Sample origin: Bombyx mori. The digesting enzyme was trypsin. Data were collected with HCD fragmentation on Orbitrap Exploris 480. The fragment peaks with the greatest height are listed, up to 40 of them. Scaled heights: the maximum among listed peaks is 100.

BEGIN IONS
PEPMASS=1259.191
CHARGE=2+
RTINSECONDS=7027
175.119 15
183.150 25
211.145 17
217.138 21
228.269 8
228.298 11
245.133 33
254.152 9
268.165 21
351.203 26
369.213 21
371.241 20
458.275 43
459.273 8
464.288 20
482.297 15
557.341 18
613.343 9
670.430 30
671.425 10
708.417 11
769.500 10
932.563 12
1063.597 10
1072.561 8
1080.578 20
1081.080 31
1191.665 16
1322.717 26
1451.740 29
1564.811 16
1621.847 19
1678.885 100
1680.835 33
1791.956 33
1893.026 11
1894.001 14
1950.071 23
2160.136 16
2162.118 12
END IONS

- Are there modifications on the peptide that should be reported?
  No, nothing to report.

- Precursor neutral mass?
  Multiplying (m/z − 1.00728) by 2 gives a neutral mass of 2516.367 Da.

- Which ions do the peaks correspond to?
  * 175.12 = y1
* 183.15 = internal-LP-CO
* 211.15 = internal-LP
* 217.14 = a2
* 245.13 = b2
* 268.17 = internal-PLG
* 369.21 = internal-PLGT
* 371.24 = y3
* 458.28 = y4
* 482.30 = internal-PLGTI
* 557.34 = y5
* 670.43 = y6
* 708.42 = b7-H2O
* 769.50 = y7
* 932.56 = y8
* 1063.60 = y9
* 1080.58 = y20 2+
* 1081.08 = y20 2+ iso1
* 1191.67 = y10
* 1322.72 = y11
* 1451.74 = y12
* 1564.81 = y13
* 1621.85 = y14
* 1678.89 = y15
* 1791.96 = y16
* 1893.03 = y17
* 2160.14 = y20

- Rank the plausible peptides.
  #1 LMLPLGTIGGLEMQMYVIVSPVR [99%]

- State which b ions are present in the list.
  b2.

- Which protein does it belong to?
  Sex-specific storage-protein 1 (SP1, P09179), residues 620 to 642 (shared; other genes: 1).

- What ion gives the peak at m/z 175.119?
  m/z 175.119 is assigned as y1, that is, the last residue (R), charge 1+.